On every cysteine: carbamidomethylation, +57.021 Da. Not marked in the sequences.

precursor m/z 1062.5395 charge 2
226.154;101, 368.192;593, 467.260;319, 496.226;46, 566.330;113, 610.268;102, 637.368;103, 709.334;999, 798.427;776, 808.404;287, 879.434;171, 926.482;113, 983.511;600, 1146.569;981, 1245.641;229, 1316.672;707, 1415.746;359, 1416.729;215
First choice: [-17.0265]-QMPGVNVVAVYGGAPMGPQLR
Estimated confidence: 0.90
Chemical formula: C94H150N26O26S2 | Theoretical neutral mass: 2123.0656 Da | Matched intensity: 94% | Cleavages seen: 9 of 20 | Protein match: ATP-dependent RNA helicase DeaD (deaD, Q88LR1) | Position in protein: 100-120 | Measured neutral mass: 2123.064 Da | Residues whose order the peaks leave open: Q1-V5, G13-A14, P15-R21
Fragment assignments: y7 (798.43), y9 (926.48), y10 (983.51), y11 (1146.57), y12 (1245.64), y13 (1316.67), y14 (1415.75), b5 (496.23), b6 (610.27), b7 (709.33), b8 (808.40), b9 (879.43), int(PGVN) (368.19), int(PGVNV) (467.26), int(PGVNVV) (566.33)

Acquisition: The sample material stems from Pseudomonas putida KT2440. The sample: strain: PaW85 (KT2440 isogenic); material: whole cells; genotype: truA deletion; medium: M9 glucose + casamino acids; time: mid-log phase. Digestion of the proteins employed trypsin. These spectra were measured on LTQ Orbitrap XL.